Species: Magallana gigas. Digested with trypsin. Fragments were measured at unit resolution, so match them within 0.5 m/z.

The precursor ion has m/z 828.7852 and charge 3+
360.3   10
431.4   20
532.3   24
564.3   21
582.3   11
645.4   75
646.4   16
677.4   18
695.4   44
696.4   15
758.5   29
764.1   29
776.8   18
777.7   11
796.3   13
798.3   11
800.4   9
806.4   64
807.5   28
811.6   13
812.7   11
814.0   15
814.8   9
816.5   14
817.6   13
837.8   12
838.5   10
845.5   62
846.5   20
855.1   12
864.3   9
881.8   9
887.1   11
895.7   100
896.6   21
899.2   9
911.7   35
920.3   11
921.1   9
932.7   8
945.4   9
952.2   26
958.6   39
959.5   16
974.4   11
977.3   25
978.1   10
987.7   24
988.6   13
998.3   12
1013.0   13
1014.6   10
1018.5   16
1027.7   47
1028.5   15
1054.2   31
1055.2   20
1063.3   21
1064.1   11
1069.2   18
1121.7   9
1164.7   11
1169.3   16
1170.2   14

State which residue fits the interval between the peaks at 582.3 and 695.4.
The two peaks differ by 113.1; this matches leucine or isoleucine (L/I), residue mass 113.1.

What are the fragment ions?
360.3 [y3 +NVK], 431.4 [y4 +A], 532.3 [y5 +T], 645.4 [y6 +I], 758.5 [y7 +I], 845.5 [y8 +S], 958.6 [y9 +L], 1121.7 [y10 +Y], 895.7 [y16++], 952.2 [y17++ +L], 987.7 [y18++ +A], 1069.2 [y19++ +Y], 582.3 [b5], 695.4 [b6 +L], 764.1 [b13++], 977.3 [b17++], 1027.7 [b18++ +T], 1063.3 [b19++ +A], 564.3 [b5-H2O], 677.4 [b6-H2O], 806.4 [b7-H2O], 811.6 [b14-H2O++], 855.1 [b15-H2O++], 911.7 [b16-H2O++], 1054.2 [b19-H2O++], 646.4 [y6 isotope], 696.4 [b6 isotope], 807.5 [b7-H2O isotope], 846.5 [y8 isotope], 959.5 [y9 isotope]

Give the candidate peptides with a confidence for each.
- SFLYALEPSLQNYLSIITANVK - almost certain

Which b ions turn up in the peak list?
b5, b6, b13, b17, b18 and b19.

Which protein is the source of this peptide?
Dolichyl-diphosphooligosaccharide--protein glycosyltransferase subunit 1 (CGI_10023347, K1QWZ6), residues 64 to 85; it is shared, with other genes numbering 4.

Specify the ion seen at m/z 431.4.
m/z 431.4 is y4: the last 4 residues (ANVK), charge 1+.